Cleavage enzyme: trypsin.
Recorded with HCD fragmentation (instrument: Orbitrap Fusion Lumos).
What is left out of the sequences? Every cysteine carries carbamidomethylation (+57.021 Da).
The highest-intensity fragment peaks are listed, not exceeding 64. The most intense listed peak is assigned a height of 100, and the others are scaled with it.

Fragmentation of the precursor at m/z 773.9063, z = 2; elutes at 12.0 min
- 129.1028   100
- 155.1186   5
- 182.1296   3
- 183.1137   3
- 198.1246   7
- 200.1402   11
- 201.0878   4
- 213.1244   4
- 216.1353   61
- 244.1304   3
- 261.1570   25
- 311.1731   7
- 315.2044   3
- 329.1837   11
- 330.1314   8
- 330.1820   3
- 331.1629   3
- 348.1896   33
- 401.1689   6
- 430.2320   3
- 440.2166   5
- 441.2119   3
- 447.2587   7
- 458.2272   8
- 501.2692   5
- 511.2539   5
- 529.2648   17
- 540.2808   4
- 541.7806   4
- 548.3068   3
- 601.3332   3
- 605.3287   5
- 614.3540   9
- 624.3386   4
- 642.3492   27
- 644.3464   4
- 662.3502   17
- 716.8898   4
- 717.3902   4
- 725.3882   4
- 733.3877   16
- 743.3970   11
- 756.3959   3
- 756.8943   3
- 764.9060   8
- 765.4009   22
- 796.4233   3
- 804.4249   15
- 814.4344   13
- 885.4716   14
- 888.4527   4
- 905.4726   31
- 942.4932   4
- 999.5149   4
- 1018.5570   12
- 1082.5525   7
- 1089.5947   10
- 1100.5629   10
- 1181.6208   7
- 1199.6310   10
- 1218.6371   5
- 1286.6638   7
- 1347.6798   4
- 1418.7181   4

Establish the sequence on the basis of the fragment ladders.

For the precursor at m/z 773.9063 in charge state 2+, the neutral mass is 1545.798 Da.

y ions: C-terminus first, starting mass water plus a proton (19.018):
y2 261.1570: +242.1392 = tentatively E + L/I, or K + N, order unknown
y3 348.1896: +87.0326 = S
y4 447.2587: +99.0691 = V
y5 548.3068: +101.0481 = T
y6 605.3287: +57.0219 = G
y7 662.3502: +57.0215 = G
y8 733.3877: +71.0375 = A
y9 804.4249: +71.0372 = A
y10 905.4726: +101.0477 = T
y11 1018.5570: +113.0844 = L/I
y12 1089.5947: +71.0377 = A
y13 1218.6371: +129.0424 = E
y14 1347.6798: +129.0427 = E
y15 1418.7181: +71.0383 = A
Delta mass, final y ion to intact peptide (MH+): 128.09 = K

b series read N-terminus first; origin at a proton (1.007):
b2 200.1402: +199.1329 = tentatively A + K, order unknown
b3 329.1837: +129.0435 = E
b4 458.2272: +129.0435 = E
b5 529.2648: +71.0376 = A
b6 642.3492: +113.0844 = L/I
b7 743.3970: +101.0478 = T
b8 814.4344: +71.0374 = A
b9 885.4716: +71.0372 = A
b10 942.4932: +57.0216 = G
b11 999.5149: +57.0217 = G
b12 1100.5629: +101.0480 = T
b13 1199.6310: +99.0681 = V
b14 1286.6638: +87.0328 = S
What is left from the last b ion to MH+ less water: 242.13 = tentatively E + L/I, or K + N, order unknown

That gives KAEEALTAAGGTVS[gap 242.1392]; these steps do not settle the rest. Each L may be isoleucine.

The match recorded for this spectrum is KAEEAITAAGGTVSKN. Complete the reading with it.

242.1392: KN, 242.138 by calculation
Calculated mass 1545.800 Da; observed 1545.798 Da.

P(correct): 99%
Fragment matches: 182.1296 -> b2-H2O, 183.1137 -> b2-NH3, 198.1246 -> internal SK-H2O, 200.1402 -> b2, 201.0878 -> internal AE, 216.1353 -> internal SK, 244.1304 -> y2-NH3, 261.1570 -> y2, 311.1731 -> b3-H2O, 315.2044 -> internal VSK, 329.1837 -> b3, 330.1314 -> internal AEE, 330.1820 -> y3-H2O, 331.1629 -> y3-NH3, 348.1896 -> y3, 401.1689 -> internal AEEA, 430.2320 -> y4-NH3, 440.2166 -> b4-H2O, 447.2587 -> y4, 458.2272 -> b4, 501.2692 -> y11-NH3 2+, 511.2539 -> b5-H2O, 529.2648 -> b5, 541.7806 -> b12-H2O 2+, 548.3068 -> y5, 605.3287 -> y6, 614.3540 -> a6, 624.3386 -> b6-H2O, 642.3492 -> b6, 662.3502 -> y7, 725.3882 -> b7-H2O, 733.3877 -> y8, 743.3970 -> b7, 764.9060 -> p-H2O 2+, 765.4009 -> p-NH3 2+, 796.4233 -> b8-H2O, 804.4249 -> y9, 814.4344 -> b8, 885.4716 -> b9, 888.4527 -> y10-NH3, 905.4726 -> y10, 942.4932 -> b10, 999.5149 -> b11, 1018.5570 -> y11, 1082.5525 -> b12-H2O, 1089.5947 -> y12, 1100.5629 -> b12, 1181.6208 -> b13-H2O, 1199.6310 -> b13, 1218.6371 -> y13, 1286.6638 -> b14, 1347.6798 -> y14, 1418.7181 -> y15